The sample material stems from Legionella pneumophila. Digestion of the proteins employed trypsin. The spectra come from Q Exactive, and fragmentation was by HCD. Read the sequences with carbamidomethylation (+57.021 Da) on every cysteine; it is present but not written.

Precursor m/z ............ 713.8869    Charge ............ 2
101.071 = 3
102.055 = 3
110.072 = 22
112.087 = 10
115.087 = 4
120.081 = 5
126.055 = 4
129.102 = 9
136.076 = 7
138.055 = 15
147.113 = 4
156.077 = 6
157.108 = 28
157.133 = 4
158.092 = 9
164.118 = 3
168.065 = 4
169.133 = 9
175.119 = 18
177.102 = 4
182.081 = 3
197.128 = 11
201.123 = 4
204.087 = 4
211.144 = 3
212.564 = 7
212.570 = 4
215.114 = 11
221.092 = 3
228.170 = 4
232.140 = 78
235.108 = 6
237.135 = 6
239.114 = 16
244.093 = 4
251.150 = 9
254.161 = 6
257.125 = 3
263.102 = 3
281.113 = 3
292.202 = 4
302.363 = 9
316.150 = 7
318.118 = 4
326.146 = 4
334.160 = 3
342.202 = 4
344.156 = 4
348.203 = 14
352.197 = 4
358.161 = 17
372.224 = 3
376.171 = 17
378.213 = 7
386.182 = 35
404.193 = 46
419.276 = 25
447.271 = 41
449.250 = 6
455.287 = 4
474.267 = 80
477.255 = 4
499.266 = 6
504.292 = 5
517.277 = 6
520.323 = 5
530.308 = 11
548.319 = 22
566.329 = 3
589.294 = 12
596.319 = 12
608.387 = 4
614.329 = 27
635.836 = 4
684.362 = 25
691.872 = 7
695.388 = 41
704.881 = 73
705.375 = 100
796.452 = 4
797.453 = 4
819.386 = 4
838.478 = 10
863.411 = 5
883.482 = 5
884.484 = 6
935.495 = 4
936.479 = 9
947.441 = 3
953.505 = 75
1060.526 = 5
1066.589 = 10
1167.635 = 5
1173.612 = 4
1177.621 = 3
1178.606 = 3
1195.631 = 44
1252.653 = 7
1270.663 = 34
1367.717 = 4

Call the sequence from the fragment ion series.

Precursor m/z 713.8869 at 2+ works out to 1425.759 Da neutral mass.

y-ion ladder, read starting at the C-terminus, from H2O plus a proton (19.018):
y1 175.119: +156.101 = R
y2 232.140: +57.021 = G
y4 474.267: +242.127 = perhaps E + L/I, or K + N (order unknown)
y5 589.294: +115.027 = D
y7 819.386: +230.092 = perhaps E + T, or M + V (order unknown)
y8 947.441: +128.055 = Q
y9 1060.526: +113.085 = L/I
y10 1173.612: +113.086 = L/I
y11 1270.663: +97.051 = P
From the last y ion up to MH+: 156.10 = R

b fragments, read from the N-terminus, starting with one proton (1.007):
b2 254.161: +253.154 = perhaps P + R (order unknown)
b 608.387: +354.226 = an open gap
b 838.478: +230.091 = perhaps E + T, or M + V (order unknown)
b 953.505: +115.027 = D
b 1066.589: +113.084 = L/I
b 1195.631: +129.042 = E
b 1252.653: +57.022 = G
Remainder from the last b ion to MH+ minus water: 156.10 = R

What the steps support is RPLLQ<gap 230.091>DLEGR; they leave the rest open. L = Leu or Ile.

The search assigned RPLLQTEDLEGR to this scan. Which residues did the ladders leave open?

TE accounts for the 230.091 gap (calc. 230.090).
Total: 1425.758 Da calculated, 1425.759 Da from the precursor.

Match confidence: confident, 99%
Peak labels: immonium Q at 101.071, immonium E at 102.055, immonium R-NH3 at 112.087, y1-H2O at 157.108, y1-NH3 at 158.092, y1 at 175.119, PL internal at 211.144, y2-NH3 at 215.114, y2 at 232.140, b2-NH3 at 237.135, b2 at 254.161, y3-NH3 at 344.156, EDL internal at 358.161, y4 at 474.267, b8^2+ at 477.255, y5 at 589.294, b5 at 608.387, y11^2+ at 635.836, prec-H2O^2+ at 704.881, prec-NH3^2+ at 705.375, y7 at 819.386, b7 at 838.478, b8-H2O at 935.495, b8-NH3 at 936.479, y8 at 947.441, b8 at 953.505, y9 at 1060.526, b9 at 1066.589, a10 at 1167.635, y10 at 1173.612, b10-H2O at 1177.621, b10-NH3 at 1178.606, b10 at 1195.631, b11 at 1252.653, y11 at 1270.663